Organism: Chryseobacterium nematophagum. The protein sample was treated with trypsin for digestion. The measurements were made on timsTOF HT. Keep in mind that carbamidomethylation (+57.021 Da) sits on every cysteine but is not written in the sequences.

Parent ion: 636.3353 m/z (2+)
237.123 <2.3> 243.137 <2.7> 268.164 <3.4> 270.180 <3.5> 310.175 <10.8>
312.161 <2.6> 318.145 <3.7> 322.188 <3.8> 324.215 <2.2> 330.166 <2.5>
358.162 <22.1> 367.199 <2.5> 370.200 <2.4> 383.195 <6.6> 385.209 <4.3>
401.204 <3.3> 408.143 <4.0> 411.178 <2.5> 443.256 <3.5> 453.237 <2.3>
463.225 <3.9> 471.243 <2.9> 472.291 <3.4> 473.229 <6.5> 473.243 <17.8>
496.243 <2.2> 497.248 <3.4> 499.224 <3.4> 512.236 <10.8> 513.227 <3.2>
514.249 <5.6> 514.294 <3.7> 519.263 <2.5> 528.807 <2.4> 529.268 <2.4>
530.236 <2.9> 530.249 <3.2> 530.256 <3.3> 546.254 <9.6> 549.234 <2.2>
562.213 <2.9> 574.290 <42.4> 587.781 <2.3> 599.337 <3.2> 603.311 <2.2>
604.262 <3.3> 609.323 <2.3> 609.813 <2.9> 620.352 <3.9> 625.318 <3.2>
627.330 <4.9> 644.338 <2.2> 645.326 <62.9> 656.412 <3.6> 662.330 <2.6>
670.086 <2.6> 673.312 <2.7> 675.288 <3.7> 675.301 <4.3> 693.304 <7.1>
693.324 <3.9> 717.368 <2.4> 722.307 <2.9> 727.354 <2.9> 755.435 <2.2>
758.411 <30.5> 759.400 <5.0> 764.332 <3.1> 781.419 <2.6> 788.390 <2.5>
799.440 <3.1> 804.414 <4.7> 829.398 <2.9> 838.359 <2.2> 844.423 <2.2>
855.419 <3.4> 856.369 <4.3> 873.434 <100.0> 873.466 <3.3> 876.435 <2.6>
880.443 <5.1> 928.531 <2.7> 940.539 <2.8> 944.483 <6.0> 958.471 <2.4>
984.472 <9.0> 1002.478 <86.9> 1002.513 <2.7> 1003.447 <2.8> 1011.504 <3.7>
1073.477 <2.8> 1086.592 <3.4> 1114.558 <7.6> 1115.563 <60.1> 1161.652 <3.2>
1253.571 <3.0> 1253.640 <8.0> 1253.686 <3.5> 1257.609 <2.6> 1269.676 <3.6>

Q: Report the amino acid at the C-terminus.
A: Lysine, i.e. K.

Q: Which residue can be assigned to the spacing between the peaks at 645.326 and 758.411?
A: That is a gap of 113.085, so it matches leucine or isoleucine (L/I) (residue mass 113.084).

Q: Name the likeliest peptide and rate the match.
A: GVLEDIATYYK, near certain

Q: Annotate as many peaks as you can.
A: 270.180 b3+, 310.175 y2+, 358.162 internal LED, 401.204 internal DIAT, 471.243 internal LEDI, 473.243 y3+, 496.243 b5-H2O+, 514.249 b5+, 574.290 y4+, 599.337 a6+, 609.323 b6-H2O+, 627.330 b6+, 645.326 y5+, 758.411 y6+, 781.419 b8-H2O+, 855.419 y7-H2O+, 873.434 y7+, 944.483 b9-H2O+, 984.472 y8-H2O+, 1002.478 y8+, 1115.563 y9+